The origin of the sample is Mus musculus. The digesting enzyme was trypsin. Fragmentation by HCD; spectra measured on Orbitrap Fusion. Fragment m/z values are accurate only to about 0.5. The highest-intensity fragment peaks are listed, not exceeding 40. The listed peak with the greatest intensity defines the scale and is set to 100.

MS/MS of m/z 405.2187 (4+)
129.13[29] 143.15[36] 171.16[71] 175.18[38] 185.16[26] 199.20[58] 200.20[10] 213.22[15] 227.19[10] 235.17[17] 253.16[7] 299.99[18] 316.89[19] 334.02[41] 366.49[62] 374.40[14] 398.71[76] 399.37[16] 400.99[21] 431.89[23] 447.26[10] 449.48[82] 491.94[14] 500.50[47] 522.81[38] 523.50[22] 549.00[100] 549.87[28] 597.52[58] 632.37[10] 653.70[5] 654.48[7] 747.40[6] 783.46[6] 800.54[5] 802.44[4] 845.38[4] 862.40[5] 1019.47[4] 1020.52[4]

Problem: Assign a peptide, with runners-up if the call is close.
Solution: {"VVIIPPHDDCTPRR": 0.99}

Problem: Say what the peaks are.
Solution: 549.00 [y9++], 398.71 [y10+++], 171.16 [a2], 366.49 [y9+++], 597.52 [y10++], 199.20 [b2], 500.50 [y8++], 334.02 [y8+++], 175.18 [y1], 431.89 [y7++], 400.99 [parent-H2O++++], 316.89 [y5++], 213.22 [b4++], 374.40 [y6++], 632.37 [y5], 747.40 [y6], 862.40 [y7], 653.70 [y11++], 845.38 [y7-NH3]

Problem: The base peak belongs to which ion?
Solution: m/z 549.00 corresponds to y9++, i.e. the last 9 residues (PHDDCTPRR), charge 2+.

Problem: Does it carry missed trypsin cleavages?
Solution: The chain stayed uncut after R13, which makes 1.

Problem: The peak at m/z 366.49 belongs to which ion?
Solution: Peak at m/z 366.49, assigned y9+++: the last 9 residues (PHDDCTPRR), charge 3+.